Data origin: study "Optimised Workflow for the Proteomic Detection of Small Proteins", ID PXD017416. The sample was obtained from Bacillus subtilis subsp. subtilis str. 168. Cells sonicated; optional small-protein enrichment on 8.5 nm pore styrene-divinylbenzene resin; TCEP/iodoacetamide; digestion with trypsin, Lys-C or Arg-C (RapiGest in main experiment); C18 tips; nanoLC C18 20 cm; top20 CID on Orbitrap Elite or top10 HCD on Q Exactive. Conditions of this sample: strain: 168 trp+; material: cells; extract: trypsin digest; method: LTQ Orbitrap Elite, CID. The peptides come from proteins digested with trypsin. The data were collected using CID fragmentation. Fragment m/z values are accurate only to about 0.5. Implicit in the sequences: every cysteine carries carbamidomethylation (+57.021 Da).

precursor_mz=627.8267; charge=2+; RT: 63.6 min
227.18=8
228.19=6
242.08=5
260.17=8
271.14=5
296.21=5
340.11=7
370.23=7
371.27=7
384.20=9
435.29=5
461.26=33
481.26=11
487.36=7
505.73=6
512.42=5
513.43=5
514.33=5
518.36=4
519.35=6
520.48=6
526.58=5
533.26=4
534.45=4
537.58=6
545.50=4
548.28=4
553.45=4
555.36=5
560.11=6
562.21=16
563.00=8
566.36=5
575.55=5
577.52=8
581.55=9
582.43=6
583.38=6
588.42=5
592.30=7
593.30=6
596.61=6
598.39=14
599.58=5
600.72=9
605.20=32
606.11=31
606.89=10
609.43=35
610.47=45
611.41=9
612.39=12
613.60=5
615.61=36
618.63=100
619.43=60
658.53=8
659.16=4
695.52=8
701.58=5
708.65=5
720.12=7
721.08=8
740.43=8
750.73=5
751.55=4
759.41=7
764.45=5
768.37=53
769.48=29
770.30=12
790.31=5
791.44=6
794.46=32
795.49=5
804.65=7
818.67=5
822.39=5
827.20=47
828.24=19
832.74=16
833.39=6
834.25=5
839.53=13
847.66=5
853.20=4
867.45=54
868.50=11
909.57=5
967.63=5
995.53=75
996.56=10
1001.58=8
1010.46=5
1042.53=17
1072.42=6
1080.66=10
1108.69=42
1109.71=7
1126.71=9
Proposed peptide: [+26.0157]-RYDSGYVQLK, likely, 70%
Precursor neutral mass: 1253.639 Da
Peak assignments: 618.63 is parent-H2O++ | 995.53 is b8 | 867.45 is b7 | 768.37 is b6 | 1108.69 is b9 | 461.26 is b3 | 794.46 is y7 | 605.20 is b5 | 769.48 is b6 isotope | 868.50 is b7 isotope | 996.56 is b8 isotope | 260.17 is y2 | 1109.71 is b9 isotope | 487.36 is y4 | 909.57 is y8 | 795.49 is y7 isotope | 548.28 is b4